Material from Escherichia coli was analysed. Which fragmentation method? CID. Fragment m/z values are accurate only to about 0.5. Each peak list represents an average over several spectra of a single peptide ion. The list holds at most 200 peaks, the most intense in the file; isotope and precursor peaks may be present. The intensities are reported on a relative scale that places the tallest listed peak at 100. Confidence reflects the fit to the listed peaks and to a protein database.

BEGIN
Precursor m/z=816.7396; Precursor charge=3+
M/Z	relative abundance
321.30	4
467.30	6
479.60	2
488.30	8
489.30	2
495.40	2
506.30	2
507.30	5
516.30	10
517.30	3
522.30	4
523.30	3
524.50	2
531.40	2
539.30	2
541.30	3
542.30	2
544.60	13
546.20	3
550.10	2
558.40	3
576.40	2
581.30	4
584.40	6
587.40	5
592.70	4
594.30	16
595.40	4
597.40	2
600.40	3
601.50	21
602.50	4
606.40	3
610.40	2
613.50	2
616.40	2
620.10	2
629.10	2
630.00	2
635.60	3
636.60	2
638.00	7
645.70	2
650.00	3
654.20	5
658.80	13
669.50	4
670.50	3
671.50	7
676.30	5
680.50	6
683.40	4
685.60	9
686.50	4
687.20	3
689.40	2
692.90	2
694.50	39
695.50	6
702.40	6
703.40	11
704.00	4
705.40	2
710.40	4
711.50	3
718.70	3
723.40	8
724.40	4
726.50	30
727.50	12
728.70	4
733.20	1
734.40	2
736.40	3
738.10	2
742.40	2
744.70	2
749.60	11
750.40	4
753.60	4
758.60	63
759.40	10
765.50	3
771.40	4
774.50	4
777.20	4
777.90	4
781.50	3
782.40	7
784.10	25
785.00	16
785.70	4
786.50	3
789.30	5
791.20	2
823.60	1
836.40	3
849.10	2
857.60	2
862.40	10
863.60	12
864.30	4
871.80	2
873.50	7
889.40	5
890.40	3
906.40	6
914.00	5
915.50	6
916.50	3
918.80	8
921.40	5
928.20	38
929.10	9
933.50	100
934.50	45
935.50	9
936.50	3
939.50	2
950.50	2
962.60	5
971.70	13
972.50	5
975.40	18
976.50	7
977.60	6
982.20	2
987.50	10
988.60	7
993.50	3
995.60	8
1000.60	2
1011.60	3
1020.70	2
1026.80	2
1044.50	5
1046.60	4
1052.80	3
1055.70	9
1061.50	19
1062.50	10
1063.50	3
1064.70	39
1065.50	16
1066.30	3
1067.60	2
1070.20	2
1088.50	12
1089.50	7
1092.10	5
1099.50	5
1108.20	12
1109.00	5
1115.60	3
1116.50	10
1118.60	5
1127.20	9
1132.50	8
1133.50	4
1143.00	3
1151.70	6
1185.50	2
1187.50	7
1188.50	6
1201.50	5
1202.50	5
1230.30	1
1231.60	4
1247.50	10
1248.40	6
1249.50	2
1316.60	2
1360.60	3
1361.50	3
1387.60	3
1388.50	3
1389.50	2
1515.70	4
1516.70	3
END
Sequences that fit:
1. HQPPSEGEILLDAQPLESWSSK (firm)
Modified residues: none; Molecular formula: C108H166N28O37; Calculated monoisotopic mass: 2447.1969 Da; Share of listed intensity explained: 49%; Species: Escherichia coli; Order not shown by the fragments: H1-E6, G7-E8, S21-K22
Matched peaks:
ion	m/z
y4	507.30
y5	594.30
y6	723.40
y7	836.40
y8	933.50
y9	1061.50
y10	1132.50
y11	1247.50
y12	1360.60
b6	676.30
b8	862.40
b9	975.40
b10	1088.50
b11	1201.50
b11(2+)	601.50
b12	1316.60
b12(2+)	658.80
b13	1387.60
b13(2+)	694.50
b14	1515.70
b14(2+)	758.60
b16(2+)	863.60
b17(2+)	928.20
b18(2+)	971.70
b19(2+)	1064.70
b20(2+)	1108.20
b13-H2O(2+)	685.60
b14-H2O(2+)	749.60
b19-H2O(2+)	1055.70
y5 13C	595.40
y6 13C	724.40
y8 13C	934.50
b9 13C	976.50
y9 13C	1062.50
b10 13C	1089.50
y10 13C	1133.50
b11 13C	1202.50
y11 13C	1248.40
y12 13C	1361.50
b13 13C	1388.50
b14 13C	1516.70